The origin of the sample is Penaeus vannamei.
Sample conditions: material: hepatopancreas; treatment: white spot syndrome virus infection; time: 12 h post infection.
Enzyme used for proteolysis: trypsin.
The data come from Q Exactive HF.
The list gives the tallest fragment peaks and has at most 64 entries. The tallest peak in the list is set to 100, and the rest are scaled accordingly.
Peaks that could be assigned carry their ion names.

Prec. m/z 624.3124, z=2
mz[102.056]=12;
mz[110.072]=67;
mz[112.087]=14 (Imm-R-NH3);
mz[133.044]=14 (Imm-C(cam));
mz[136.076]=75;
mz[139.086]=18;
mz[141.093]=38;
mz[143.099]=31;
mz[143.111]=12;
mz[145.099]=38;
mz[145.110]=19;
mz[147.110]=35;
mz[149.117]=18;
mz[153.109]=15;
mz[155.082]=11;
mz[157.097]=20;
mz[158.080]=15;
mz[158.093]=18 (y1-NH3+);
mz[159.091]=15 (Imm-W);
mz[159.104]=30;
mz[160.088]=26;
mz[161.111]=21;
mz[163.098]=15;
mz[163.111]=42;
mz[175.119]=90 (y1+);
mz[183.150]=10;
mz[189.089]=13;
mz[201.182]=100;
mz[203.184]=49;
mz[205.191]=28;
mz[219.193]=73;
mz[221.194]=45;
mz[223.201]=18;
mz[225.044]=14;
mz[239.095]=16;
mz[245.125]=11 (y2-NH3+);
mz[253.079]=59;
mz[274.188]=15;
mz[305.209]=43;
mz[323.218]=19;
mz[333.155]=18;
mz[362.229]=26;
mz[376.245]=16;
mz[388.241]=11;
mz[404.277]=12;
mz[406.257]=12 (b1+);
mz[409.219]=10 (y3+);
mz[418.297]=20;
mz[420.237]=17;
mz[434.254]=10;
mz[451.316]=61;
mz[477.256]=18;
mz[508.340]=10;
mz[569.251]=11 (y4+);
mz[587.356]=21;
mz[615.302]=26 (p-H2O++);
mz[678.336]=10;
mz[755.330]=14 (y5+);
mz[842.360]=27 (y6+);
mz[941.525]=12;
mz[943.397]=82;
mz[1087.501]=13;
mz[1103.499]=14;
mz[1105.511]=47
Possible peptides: {"[iTRAQ8plex]-TSWC[Carbamidomethyl]FSR": "90%"}
Formula: C48[13C]7H82N15[15N]O15S; Monoisotopic mass: 1246.6071 Da; Share of listed intensity explained: 15%; Cleavages seen: 5 of 6; Organism: Penaeus vannamei